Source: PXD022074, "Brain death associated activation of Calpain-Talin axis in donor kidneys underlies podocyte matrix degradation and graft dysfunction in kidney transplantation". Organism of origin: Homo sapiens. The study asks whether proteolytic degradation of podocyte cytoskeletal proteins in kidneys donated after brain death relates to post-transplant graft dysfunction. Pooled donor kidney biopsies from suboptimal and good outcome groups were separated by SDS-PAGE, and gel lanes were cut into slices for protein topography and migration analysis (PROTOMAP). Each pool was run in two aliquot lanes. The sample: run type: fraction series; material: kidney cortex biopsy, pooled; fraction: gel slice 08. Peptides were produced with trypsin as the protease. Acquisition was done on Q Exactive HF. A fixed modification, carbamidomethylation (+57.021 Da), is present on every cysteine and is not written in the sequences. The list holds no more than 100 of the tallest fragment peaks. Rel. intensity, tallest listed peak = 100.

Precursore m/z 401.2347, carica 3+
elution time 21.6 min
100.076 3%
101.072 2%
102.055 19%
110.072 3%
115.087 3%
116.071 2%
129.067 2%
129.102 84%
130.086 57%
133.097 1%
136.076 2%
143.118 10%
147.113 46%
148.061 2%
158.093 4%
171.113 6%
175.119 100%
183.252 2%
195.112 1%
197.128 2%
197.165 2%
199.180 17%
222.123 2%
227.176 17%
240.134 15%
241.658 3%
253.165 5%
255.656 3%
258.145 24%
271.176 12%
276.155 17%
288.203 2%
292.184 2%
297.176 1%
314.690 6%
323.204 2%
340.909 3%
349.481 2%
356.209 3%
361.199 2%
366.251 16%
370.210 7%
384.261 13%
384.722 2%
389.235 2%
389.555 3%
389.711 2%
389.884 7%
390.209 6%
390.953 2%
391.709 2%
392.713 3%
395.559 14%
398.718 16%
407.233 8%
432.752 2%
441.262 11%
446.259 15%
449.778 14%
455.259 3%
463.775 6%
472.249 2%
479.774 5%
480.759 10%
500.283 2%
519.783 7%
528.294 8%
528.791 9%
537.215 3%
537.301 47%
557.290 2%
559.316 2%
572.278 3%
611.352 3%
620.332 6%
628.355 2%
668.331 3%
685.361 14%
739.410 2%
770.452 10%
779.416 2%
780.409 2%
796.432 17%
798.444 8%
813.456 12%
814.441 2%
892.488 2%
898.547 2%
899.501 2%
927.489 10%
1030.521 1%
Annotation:
* 101.072 = Imm-Q
* 102.055 = Imm-E
* 129.102 = y1-H2O
* 130.086 = y1-NH3
* 143.118 = int GI-CO
* 147.113 = y1
* 171.113 = int GI
* 255.656 = b4-NH3 2+
* 258.145 = y2-H2O
* 276.155 = y2
* 314.690 = b5 2+
* 370.210 = b6-NH3 2+
* 389.235 = y3
* 395.559 = parent-NH3 3+
* 398.718 = b7-NH3 2+
* 407.233 = b7 2+
* 446.259 = y4
* 455.259 = b8-NH3 2+
* 463.775 = b8 2+
* 472.249 = y8-NH3 2+
* 480.759 = y8 2+
* 500.283 = int LRET
* 519.783 = b9-NH3 2+
* 528.294 = b9 2+
* 528.791 = y9-NH3 2+
* 537.301 = y9 2+
* 557.290 = y5-NH3
* 611.352 = b5-NH3
* 739.410 = b6-NH3
* 796.432 = b7-NH3
* 813.456 = b7
Leading candidate: KLRETQGIEK
Estimated probability: 0.99
Monoisotopic mass: 1200.6826 Da
Precursor error: -0.3 ppm
Share of listed intensity explained: 55%
Bonds covered: 7 of 9
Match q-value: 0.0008
Protein's organism: Homo sapiens
Measured neutral mass: 1200.682 Da
Residues whose order the peaks leave open: R3-T5